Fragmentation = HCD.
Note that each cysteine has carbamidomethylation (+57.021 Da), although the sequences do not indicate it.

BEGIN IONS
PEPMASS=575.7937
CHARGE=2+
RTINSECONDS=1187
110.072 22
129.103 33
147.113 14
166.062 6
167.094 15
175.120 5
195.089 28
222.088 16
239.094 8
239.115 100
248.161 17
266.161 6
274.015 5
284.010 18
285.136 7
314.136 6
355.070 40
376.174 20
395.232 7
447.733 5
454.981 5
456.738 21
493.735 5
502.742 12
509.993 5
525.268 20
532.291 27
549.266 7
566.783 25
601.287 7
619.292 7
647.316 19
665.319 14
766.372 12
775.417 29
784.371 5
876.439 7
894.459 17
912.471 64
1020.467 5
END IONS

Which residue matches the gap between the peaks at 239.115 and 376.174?
A residue mass of 137.059, that of histidine (H), matches the observed gap of 137.059.

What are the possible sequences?
1. THHKDHFTK: 99%

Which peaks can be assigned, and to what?
110.072 imm(H)
129.103 y1-H2O+
147.113 y1+
239.115 b2+
248.161 y2+
266.161 HK internal
285.136 HF internal
376.174 b3+
395.232 y3+
447.733 y7-H2O++
456.738 y7++
493.735 b8-H2O++
502.742 b8++
525.268 y8++
532.291 y4+
566.783 p-H2O++
601.287 b5-H2O+
619.292 b5+
647.316 y5+
775.417 y6+
894.459 y7-H2O+
912.471 y7+

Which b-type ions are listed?
b2, b3, b5 and b8.